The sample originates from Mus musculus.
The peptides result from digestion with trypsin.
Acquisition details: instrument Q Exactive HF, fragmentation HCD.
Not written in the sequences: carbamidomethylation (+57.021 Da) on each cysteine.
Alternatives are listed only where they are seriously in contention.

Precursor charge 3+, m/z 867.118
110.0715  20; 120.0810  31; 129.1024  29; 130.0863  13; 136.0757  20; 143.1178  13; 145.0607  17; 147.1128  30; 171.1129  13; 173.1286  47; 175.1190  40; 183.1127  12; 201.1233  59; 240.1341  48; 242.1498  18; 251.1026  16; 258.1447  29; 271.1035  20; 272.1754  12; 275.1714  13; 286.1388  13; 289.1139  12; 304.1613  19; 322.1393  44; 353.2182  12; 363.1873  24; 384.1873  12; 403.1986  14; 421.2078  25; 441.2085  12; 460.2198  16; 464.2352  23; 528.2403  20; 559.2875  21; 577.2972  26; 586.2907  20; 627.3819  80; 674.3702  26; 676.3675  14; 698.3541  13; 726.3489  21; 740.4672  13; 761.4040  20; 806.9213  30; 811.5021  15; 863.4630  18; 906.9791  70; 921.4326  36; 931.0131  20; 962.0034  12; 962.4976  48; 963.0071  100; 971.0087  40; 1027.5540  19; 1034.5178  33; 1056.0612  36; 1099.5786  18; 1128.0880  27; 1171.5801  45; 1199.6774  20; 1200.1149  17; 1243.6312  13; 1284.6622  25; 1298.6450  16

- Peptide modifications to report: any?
  No modification to report.

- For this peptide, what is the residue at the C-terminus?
  Residue: lysine (K).

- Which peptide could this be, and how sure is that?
  LSGSGSGLQSLTNILHLCSPLTSEK (prob. 0.99)

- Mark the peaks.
  963.0071: y17-NH3^2 13C; 906.9791: y16^2; 201.1233: b2; 240.1341: b3-H2O; 962.4976: y17-NH3^2; 173.1286: a2; 1171.5801: y10; 971.0087: y17^2; 921.4326: y8; 1056.0612: y19^2; 1034.5178: y9; 147.1128: y1; 806.9213: y14^2; 129.1024: y1-H2O; 258.1447: b3; 1128.0880: y21^2; 674.3702: y6; 1284.6622: y11; 363.1873: y3; 464.2352: y4; 586.2907: y10^2; 528.2403: b7-H2O; 761.4040: y7; 110.0715: Imm-H; 1027.5540: y18^2; 863.4630: y15^2; 1099.5786: y20^2; 242.1498: internal-LQ; 145.0607: internal-SG; 1200.1149: y23^2; 171.1129: internal-GL; 1243.6312: y24^2; 143.1178: internal-GL-CO; 130.0863: y1-NH3; 962.0034: y17-H2O^2; 384.1873: b5-H2O; 289.1139: internal-SGSG; 183.1127: b2-H2O

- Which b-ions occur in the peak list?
  b2 and b3.